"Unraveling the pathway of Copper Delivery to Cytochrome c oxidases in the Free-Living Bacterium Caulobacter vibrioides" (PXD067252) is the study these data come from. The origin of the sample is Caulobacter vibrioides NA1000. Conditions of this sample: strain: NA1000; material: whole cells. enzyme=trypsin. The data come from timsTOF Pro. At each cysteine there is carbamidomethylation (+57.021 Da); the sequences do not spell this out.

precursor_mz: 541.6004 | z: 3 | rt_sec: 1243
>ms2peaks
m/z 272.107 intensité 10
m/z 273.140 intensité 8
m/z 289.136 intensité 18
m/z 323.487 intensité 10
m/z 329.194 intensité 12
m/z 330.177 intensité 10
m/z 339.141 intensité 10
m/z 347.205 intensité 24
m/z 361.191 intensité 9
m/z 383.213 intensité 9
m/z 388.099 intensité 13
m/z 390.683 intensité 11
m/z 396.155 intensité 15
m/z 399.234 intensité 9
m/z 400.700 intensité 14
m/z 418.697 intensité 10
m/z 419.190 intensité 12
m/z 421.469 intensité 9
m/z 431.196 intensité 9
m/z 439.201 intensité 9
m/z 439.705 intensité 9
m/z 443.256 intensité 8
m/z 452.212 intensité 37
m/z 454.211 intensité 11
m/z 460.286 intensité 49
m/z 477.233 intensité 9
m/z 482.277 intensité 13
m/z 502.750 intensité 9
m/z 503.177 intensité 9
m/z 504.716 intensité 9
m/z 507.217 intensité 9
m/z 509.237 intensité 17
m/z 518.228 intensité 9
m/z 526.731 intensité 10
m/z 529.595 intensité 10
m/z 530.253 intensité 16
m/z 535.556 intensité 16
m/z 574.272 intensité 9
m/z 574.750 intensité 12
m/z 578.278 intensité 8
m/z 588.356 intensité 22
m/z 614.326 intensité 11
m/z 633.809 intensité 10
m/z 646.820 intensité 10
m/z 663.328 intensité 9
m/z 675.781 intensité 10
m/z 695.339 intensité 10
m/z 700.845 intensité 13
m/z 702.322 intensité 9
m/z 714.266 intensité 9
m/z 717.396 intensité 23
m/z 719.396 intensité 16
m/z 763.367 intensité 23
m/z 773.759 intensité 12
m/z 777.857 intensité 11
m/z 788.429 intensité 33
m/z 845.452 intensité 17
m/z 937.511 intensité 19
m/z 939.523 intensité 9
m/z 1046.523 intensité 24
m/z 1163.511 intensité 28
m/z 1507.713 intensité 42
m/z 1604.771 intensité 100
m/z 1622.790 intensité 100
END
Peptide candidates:
#1 PGLDGHSNGAEQIATR, 0.99
Modifications: none
Monoisotopic mass: 1621.7808 Da
Error: -0.9 ppm
Explained intensity: 42%
Backbone bonds with an ion: 8 of 15
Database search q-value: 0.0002
Protein: Methylmalonyl-CoA mutase MeaA-like protein (CCNA_03177, A0A0H3CCK3)
Organism: Caulobacter vibrioides
Peak annotations:
y3	347.205
y4	460.286
y5	588.356
y6	717.396
y7	788.429
y8	845.452
y10	1046.523
y15++	763.367
b6++	289.136
b11++	518.228
b12	1163.511
y3-H2O	329.194
y3-NH3	330.177
y4-NH3	443.256
y15-H2O	1507.713
prec	1622.790
int HSN	339.141